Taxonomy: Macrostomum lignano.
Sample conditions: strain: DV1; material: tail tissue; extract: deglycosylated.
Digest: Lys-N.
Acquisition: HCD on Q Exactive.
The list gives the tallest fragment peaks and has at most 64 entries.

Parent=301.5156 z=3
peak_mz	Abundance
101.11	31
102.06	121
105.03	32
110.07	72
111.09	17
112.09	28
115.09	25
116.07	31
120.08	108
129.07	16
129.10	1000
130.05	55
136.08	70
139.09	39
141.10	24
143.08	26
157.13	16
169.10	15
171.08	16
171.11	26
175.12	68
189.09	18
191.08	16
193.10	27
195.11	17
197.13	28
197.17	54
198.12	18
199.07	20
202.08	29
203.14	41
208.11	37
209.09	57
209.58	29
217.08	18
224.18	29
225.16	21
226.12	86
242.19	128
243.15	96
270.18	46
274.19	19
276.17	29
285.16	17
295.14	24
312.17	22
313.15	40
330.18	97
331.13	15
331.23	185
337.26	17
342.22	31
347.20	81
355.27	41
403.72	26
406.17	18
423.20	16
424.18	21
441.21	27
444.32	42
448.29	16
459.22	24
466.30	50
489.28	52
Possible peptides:
1. KNSEIKLA (0.99)
Formula: C39H71N11O13
Intensity explained: 23%
Backbone bonds with an ion: 5 of 7
Interpreted peaks: y3 331.23, imm. E 102.06, b3 330.18, b2 243.15, b2-NH3 226.12, y4 444.32, y2 203.14, b3-NH3 313.15, a1 101.11, b4-H2O 441.21, b4 459.22, b3-H2O 312.17